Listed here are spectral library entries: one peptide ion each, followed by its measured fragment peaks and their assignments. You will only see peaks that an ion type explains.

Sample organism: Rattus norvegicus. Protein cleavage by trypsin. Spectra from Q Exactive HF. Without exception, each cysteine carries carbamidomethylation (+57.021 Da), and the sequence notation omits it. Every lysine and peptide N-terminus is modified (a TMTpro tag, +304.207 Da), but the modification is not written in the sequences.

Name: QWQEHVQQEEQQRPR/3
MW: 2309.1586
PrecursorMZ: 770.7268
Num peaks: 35
110.071 10 Imm-H
175.119 3 y1
272.172 7 y2
433.273 5 b1
619.352 3 b2
667.363 2 y5-NH3
684.390 4 y5
747.411 5 b3
796.407 2 y6-NH3
813.432 4 y6
848.458 1 a4
876.453 13 b4
925.449 3 y7-NH3
942.475 2 y7
985.517 5 a5
1013.512 13 b5
1053.508 3 y8-NH3
1070.533 3 y8
1112.581 4 b6
1181.566 9 y9-NH3
1198.591 6 y9
1240.639 3 b7
1280.634 5 y10-NH3
1297.661 5 y10
1417.693 5 y11-NH3
1434.720 12 y11
1546.737 2 y12-NH3
1563.764 2 y12
1674.794 2 y13-NH3
1691.821 2 y13
1860.872 3 y14-NH3
1877.898 9 y14
2021.975 1 b13-NH3
2039.002 2 b13
2310.162 100 parent
Estimated confidence: 99%

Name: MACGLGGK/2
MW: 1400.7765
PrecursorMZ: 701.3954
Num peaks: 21
305.214 16 intact tag
408.260 10 a1
436.255 26 b1
451.319 10 y1
479.297 2 a2
507.292 14 b2
508.341 9 y2
565.362 24 y3
639.328 5 a3
667.322 12 b3
678.446 6 y4
692.390 1 parent-H2O++
724.344 16 b4
735.468 16 y5
809.433 10 a5
837.428 20 b5
894.448 9 b6
895.499 15 y6
951.470 7 b7
966.535 21 y7
1401.782 100 parent
Estimated confidence: 99%

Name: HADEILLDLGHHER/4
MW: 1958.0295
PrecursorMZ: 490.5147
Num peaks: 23
110.071 78 Imm-H
175.119 31 y1
221.640 29 b1++
245.077 9 internal DE
304.162 10 y2
305.215 33 intact tag
342.202 7 internal LLD
414.279 9 a1
441.220 34 y3
442.273 30 b1
513.311 12 b2
578.280 31 y4
628.337 64 b3
635.301 50 y5
729.385 16 a4
748.384 48 y6
757.380 100 b4
842.469 18 a5
863.411 48 y7
870.464 37 b5
976.496 22 y8
983.550 9 b6
1089.581 21 y9
Estimated confidence: 99%